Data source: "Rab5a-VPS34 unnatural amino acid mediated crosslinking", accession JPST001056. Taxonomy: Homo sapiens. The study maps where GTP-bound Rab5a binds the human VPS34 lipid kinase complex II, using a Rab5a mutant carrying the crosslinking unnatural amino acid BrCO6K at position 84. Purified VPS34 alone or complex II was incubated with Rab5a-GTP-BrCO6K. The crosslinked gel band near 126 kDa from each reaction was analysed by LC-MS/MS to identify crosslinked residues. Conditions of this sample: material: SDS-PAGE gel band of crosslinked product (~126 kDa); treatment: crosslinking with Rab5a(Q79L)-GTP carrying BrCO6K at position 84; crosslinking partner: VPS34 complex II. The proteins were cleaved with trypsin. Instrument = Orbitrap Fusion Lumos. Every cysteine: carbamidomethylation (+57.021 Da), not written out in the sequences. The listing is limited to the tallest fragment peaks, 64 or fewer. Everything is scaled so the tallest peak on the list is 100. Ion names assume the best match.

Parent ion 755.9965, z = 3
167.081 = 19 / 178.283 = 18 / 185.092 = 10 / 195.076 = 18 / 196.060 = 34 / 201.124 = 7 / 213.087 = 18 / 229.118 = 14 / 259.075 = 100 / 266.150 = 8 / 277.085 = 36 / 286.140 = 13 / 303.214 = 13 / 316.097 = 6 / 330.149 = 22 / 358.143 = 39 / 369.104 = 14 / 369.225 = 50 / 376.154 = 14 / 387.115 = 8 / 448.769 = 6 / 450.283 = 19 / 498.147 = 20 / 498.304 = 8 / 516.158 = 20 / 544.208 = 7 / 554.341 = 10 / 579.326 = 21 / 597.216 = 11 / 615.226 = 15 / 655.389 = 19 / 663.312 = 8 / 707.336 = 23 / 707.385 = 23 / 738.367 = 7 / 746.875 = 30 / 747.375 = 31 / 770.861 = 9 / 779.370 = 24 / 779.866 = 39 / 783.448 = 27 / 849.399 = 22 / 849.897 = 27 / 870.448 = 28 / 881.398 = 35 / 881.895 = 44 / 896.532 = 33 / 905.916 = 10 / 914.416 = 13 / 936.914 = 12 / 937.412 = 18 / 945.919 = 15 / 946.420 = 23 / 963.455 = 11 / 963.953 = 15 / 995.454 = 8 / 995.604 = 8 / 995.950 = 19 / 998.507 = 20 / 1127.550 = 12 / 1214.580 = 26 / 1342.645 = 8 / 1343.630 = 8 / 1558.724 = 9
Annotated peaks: [(303.214, "y2"), (450.283, "y3"), (579.326, "y4"), (707.385, "y5"), (870.448, "y6"), (998.507, "y7"), (1127.550, "y8"), (1214.580, "y9"), (1342.645, "y10"), (779.370, "y13++"), (881.398, "y15++"), (945.919, "y16++"), (995.454, "y17++"), (277.085, "b2"), (376.154, "b3"), (663.312, "y10-NH3++"), (770.861, "y13-NH3++"), (849.399, "y15-CH4SO++"), (936.914, "y16-H2O++"), (937.412, "y16-NH3++"), (963.455, "y17-CH4SO++"), (213.087, "b2-CH4SO"), (259.075, "b2-H2O"), (358.143, "b3-H2O"), (544.208, "b5-H2O"), (286.140, "internal-VEG"), (779.866, "y13++ M+1"), (849.897, "y15-CH4SO++ M+1"), (881.895, "y15++ M+1"), (946.420, "y16++ M+1"), (963.953, "y17-CH4SO++ M+1")]
Peptide call: EM[Oxidation]VEGM[Oxidation]GGTQSEQYQEFRK (high)
Modifications: oxidation on M2 and oxidation on M6 | Precursor error: -0.1 ppm | Matched intensity: 56% | Bond coverage: 13 of 18 | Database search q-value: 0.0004 | Organism: Homo sapiens | Observed mass: 2264.968 Da